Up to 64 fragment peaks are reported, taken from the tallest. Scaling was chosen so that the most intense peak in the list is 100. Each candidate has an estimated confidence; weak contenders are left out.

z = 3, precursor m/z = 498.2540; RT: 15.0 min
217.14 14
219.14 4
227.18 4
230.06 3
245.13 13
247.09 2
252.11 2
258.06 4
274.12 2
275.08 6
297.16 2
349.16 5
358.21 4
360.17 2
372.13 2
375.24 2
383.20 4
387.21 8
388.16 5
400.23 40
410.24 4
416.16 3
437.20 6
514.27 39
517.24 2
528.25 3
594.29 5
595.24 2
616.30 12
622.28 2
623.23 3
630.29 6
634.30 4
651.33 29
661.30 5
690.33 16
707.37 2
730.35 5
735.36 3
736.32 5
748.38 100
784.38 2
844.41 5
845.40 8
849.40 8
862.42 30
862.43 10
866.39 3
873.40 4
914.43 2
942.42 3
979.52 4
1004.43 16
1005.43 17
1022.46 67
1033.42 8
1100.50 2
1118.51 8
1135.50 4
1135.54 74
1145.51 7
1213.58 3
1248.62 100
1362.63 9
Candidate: LMLLC[Carbamidomethyl]NPHNPAGR 99%
Modified residues: carbamidomethylation on C5; Calculated monoisotopic mass: 1491.7439 Da; Precursor error: -2.5 ppm; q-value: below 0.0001; Precursor neutral mass: 1491.740 Da
Fragment ions: 1248.62: y11, 748.38: y7, 1135.54: y10, 1022.46: y9, 400.23: y4, 514.27: y5, 651.33: y6, 1005.43: y9-NH3, 690.33: y12^2, 217.14: a2, 245.13: b2, 616.30: y11-NH3^2, 862.43: y8, 1362.63: y12-NH3, 387.21: int(LLC[Carbamidomethyl]), 845.40: y8-NH3, 1118.51: y10-NH3, 275.08: int(C[Carbamidomethyl]N), 388.16: int(LC[Carbamidomethyl]N), 349.16: int(NPH), 227.18: int(LL), 358.21: b3, 383.20: y4-NH3, 634.30: y6-NH3, 252.11: int(HN), 274.12: int(LC[Carbamidomethyl])

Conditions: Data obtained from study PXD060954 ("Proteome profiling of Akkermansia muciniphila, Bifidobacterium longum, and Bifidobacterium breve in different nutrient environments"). In terms of species, the sample is from Akkermansia muciniphila ATCC BAA-835. Conditions of this sample: strain: ATCC BAA-835; treatment: monoculture; medium: BHI base medium; material: cell pellet; time: 24 h. Protein cleavage by trypsin. The peptides were measured on timsTOF Pro.